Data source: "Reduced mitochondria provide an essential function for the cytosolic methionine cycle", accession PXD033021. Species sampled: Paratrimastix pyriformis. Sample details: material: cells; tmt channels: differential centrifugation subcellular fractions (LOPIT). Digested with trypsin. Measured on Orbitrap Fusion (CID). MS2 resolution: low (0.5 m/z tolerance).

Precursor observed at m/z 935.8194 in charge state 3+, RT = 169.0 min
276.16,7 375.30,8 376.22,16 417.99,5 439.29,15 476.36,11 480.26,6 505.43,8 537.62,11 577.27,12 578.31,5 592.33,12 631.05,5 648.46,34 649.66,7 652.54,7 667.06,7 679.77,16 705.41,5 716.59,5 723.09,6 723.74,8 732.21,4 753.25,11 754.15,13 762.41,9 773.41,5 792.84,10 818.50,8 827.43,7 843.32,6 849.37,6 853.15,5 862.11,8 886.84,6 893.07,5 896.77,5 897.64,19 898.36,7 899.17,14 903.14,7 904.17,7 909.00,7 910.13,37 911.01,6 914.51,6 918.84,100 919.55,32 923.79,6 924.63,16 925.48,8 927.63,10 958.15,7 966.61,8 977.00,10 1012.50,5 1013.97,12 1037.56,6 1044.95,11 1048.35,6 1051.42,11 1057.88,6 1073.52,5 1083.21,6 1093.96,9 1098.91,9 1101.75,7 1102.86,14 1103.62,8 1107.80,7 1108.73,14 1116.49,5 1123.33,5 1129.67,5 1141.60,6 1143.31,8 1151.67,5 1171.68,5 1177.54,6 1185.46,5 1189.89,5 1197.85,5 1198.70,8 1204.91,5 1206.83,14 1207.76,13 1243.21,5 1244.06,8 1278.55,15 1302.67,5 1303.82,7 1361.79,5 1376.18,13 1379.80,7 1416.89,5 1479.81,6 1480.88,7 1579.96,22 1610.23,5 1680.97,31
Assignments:
376.22,y(1)
592.33,y(3)
705.41,y(4)
762.41,y(5)
1012.50,y(7)
716.59,y(11)++
923.79,y(15)++
1044.95,y(17)++
1101.75,y(18)++
1073.52,b(7)
862.11,b(13)++
897.64,b(14)++
1051.42,b(17)++
1107.80,b(18)++
1206.83,b(20)-H2O++
Peptide call: (+229.16)-C(+57.02)DVLDQLSTIAYNASYGLSEK(+229.16), probability 0.90
Modified residues: a TMT 6/10/11-plex tag on the N-terminus, carbamidomethylation on C1 and a TMT 6/10/11-plex tag on K21; Precursor mass error: +2.0 ppm; Share of listed intensity explained: 14%; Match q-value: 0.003; Taxon: Paratrimastix pyriformis; Neutral mass: 2804.436 Da